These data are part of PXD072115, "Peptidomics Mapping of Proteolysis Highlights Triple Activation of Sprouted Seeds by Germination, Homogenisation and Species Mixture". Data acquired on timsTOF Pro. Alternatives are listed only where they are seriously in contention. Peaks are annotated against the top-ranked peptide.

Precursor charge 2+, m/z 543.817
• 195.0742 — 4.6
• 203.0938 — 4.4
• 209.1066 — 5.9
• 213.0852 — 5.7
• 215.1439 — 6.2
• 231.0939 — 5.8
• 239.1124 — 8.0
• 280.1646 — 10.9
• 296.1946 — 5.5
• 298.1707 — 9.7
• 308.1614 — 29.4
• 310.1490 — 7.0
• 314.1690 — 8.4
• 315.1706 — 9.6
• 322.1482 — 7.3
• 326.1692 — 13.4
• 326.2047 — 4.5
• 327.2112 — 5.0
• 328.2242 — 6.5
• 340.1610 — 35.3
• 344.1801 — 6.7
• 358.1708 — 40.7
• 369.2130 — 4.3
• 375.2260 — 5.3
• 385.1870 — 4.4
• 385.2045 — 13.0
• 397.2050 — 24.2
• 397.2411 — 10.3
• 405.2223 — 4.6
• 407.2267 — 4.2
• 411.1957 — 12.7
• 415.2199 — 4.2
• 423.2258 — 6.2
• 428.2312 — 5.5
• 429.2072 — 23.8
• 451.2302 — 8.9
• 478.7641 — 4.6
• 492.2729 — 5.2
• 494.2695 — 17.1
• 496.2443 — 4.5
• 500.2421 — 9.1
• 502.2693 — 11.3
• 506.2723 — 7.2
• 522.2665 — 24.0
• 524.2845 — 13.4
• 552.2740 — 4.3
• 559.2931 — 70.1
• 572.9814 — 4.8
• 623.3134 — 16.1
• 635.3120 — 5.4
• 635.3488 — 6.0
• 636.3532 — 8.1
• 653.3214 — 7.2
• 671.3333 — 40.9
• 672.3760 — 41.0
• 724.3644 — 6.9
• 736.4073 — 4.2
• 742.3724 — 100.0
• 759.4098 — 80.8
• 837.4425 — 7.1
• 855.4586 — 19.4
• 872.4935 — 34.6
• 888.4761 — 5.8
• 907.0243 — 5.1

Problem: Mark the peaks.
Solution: 502.2693 = y5, 559.2931 = y6 +G, 672.3760 = y7 +I, 759.4098 = y8 +S, 872.4935 = y9 +I, 328.2242 = b3 +TII, 855.4586 = y9-NH3, 397.2411 = b4-H2O

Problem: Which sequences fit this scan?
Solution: TIISIGGGNVR
Confidence: very high
Also possible: none

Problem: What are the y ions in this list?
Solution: y5, y6, y7, y8 and y9.